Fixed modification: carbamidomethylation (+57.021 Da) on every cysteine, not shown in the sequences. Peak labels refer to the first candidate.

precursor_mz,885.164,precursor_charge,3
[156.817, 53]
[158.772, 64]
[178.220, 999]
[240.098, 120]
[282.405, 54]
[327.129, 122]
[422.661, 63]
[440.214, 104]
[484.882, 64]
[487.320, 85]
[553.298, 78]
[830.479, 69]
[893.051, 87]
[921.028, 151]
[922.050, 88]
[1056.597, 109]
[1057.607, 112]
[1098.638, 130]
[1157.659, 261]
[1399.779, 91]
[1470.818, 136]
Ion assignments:
  240.098 b2-18
  327.129 b3-18
  440.214 b4-18
  487.320 y5
  553.298 b5-18
  921.028 y18^2
  1056.597 y11
  1057.607 y11+i
  1098.638 y21^2
  1157.659 y12
  1399.779 y13
  1470.818 y14
Interpretation: EQSILELGSLLAK[GG]TGQAAELGGLLK (probable)
Intensity explained: 49%
Backbone bonds with an ion: 7 of 24
Protein: 26S proteasome non-ATPase regulatory subunit 11 (PSMD11, O00231)
Protein positions: 47-71

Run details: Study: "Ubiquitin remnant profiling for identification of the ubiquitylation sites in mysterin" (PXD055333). Organism: Homo sapiens. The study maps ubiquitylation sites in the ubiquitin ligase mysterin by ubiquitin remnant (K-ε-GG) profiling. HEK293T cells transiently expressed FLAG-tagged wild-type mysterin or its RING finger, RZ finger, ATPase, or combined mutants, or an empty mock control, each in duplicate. Sample conditions: strain: HEK293T; material: cells; genotype: mysterin RZ finger mutant (H4509A) overexpression; extract: K-ε-GG ubiquitin remnant peptide enrichment. Enzyme: trypsin. Measured on Orbitrap Fusion Lumos (HCD).